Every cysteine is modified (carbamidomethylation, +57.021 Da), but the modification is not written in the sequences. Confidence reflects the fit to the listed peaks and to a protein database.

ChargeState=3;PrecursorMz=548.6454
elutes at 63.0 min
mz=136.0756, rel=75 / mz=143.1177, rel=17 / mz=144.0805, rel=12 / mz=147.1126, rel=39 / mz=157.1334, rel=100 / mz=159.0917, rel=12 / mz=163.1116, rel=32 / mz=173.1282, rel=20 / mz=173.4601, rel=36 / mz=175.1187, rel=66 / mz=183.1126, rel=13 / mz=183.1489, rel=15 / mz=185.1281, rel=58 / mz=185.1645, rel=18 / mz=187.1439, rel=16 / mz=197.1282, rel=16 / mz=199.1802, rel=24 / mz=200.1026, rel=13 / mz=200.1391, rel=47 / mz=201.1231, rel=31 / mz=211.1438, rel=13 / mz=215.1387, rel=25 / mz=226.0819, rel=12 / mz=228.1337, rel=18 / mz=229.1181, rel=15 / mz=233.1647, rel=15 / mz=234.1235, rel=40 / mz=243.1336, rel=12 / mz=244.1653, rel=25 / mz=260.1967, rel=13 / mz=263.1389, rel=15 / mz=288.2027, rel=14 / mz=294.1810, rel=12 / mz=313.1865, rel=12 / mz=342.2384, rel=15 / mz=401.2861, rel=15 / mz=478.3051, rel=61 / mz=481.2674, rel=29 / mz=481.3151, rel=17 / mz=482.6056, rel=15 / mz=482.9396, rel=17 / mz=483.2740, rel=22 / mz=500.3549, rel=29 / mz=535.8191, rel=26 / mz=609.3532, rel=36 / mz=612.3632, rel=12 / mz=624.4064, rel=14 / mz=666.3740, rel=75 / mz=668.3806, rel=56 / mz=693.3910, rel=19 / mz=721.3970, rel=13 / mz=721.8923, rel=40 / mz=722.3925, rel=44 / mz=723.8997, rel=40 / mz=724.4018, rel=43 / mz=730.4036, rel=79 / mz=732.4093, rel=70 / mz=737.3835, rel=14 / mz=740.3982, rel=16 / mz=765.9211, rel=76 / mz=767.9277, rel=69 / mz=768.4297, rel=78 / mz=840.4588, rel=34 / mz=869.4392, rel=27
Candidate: LAQNFDALRDVILR, probability 0.99
Mods: none
Formula: C73H122N22O21
Monoisotopic mass: 1642.9155 Da
Precursor mass error: -0.7 ppm
Matched intensity: 37%
Bond coverage: 10 of 13
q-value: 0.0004
Order taken from the database: A7-D10
Assignments: 157.1334 [a2], 175.1187 [y1], 185.1281 [b2], 288.2027 [y2], 313.1865 [b3], 401.2861 [y3], 478.3051 [y8++], 500.3549 [y4], 535.8191 [y9++], 609.3532 [y10++], 666.3740 [y11++], 721.3970 [y12-H2O++], 721.8923 [y12-NH3++], 722.3925 [y12-NH3++ 13C], 730.4036 [y12++], 765.9211 [y13++]

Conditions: Proteins were proteolysed with trypsin. For these measurements the instrument was Orbitrap Fusion and fragmentation was done by HCD.